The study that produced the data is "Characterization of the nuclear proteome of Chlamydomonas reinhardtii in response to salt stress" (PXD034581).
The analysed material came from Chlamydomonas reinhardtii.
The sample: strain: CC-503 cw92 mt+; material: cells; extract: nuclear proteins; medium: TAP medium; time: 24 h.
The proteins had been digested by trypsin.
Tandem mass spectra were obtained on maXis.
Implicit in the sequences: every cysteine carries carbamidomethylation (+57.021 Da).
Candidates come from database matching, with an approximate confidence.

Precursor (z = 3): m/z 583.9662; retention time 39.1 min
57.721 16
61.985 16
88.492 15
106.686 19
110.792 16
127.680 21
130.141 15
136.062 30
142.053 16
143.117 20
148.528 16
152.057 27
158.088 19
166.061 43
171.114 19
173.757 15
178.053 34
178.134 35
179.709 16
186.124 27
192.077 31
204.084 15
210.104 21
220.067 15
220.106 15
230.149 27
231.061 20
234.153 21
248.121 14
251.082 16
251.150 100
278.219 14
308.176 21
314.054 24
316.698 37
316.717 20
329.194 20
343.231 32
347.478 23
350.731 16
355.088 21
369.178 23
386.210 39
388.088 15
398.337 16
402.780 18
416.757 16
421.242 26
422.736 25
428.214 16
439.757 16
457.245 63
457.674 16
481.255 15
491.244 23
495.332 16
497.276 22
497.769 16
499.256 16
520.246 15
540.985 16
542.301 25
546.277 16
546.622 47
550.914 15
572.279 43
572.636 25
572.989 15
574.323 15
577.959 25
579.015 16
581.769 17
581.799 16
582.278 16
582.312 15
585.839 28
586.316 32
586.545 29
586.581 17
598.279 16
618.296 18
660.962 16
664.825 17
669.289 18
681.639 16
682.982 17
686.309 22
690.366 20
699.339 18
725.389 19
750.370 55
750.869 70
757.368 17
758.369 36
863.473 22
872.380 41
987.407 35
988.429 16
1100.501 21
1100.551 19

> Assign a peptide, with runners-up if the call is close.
{"LHGITKLDDANDAGGPR": 0.99}

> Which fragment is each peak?
251.150 (b2), 308.176 (b3), 316.698 (b6-H2O^2), 329.194 (y3), 343.231 (int(ITK)), 386.210 (y4), 439.757 (b8^2), 457.245 (y5), 497.276 (b9^2), 572.279 (y6), 577.959 (precursor-H2O^3), 669.289 (y7-NH3), 686.309 (y7), 750.370 (y15^2), 750.869 (y15^2 13C), 757.368 (y8), 872.380 (y9), 987.407 (y10), 1100.501 (y11)

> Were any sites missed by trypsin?
1; cleavage was missed after K6.

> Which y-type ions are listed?
y3, y4, y5, y6, y7, y8, y9, y10, y11 and y15.

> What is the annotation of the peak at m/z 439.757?
m/z 439.757 = b8^2; the first 8 residues (LHGITKLD), charge 2+.